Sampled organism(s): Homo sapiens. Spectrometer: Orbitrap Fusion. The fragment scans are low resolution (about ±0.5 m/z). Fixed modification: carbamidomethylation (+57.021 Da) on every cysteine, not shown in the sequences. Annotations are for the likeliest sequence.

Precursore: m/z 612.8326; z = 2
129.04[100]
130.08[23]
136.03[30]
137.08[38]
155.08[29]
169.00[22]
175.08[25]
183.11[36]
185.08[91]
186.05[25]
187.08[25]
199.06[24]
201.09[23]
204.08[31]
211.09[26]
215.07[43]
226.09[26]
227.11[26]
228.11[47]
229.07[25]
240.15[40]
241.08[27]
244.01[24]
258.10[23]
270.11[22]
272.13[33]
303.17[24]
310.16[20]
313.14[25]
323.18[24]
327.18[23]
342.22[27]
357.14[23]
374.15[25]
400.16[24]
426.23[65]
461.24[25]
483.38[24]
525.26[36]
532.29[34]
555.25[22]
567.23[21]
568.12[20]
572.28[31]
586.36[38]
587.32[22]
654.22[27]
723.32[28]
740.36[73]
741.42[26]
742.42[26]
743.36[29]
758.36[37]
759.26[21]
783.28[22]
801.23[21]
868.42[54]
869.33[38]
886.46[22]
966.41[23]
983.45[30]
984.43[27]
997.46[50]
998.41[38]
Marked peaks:
y1 +R[Label:13C(6)15N(4)] 185.08
y2 +Q 313.14
y3 +L 426.23
y4 +V 525.26
y6 +QS 740.36
y7 +Q 868.42
y8 +E 997.46
b2 +LN 228.11
b3 +E 357.14
y6-NH3 723.32
b2-NH3 211.09
y6 iso1 741.42
y7 iso1 869.33
y8 iso1 998.41
Likeliest peptide: LNEQQSVLQR[Label:13C(6)15N(4)]
Estimated probability: 0.99
Modified residues: a heavy SILAC label on R10
Molecular formula: C44[13C]6H87N13[15N]4O18
Calculated mass: 1223.6498 Da
Mass error: +0.7 ppm
Matched intensity: 31%
Species: Homo sapiens
Neutral mass: 1223.651 Da
Residues whose order the peaks leave open: L1-N2, Q5-S6